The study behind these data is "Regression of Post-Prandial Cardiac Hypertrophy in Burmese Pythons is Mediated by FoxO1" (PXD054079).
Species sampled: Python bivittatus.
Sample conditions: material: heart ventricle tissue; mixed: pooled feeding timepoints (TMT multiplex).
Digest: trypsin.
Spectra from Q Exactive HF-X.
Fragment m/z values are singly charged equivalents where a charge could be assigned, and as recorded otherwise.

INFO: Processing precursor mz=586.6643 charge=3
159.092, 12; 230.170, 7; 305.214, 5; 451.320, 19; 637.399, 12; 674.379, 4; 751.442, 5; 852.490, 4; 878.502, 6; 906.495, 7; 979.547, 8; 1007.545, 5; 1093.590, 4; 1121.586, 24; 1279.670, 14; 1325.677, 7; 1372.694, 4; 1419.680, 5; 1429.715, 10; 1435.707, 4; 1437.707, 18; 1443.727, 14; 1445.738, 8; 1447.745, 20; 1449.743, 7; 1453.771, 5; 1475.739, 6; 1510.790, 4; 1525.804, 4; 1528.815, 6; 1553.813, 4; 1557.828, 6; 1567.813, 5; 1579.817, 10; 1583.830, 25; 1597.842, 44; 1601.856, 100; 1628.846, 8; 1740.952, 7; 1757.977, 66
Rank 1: (tmtpro)-RETSQTNWK(tmtpro) [near certain, 99%]
Modified residues: a TMTpro tag on the N-terminus and a TMTpro tag on K9
Formula: C64[13C]14H126N18[15N]4O23
Theoretical neutral mass: 1756.9717 Da
Explained intensity: 37%
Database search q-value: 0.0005
From protein: Titin (TTN, A0A9F5I8Y1)
Stretches of unproven order: R1-Q5
Matched peaks: 1757.977 p; 1121.586 b7; 451.320 y1; 1279.670 y8-H2O; 637.399 y2; 159.092 Imm-W; 979.547 a6; 906.495 b5; 878.502 a5; 751.442 y3; 1007.545 b6; 305.214 tag ion; 1093.590 a7; 674.379 b3-NH3; 852.490 y4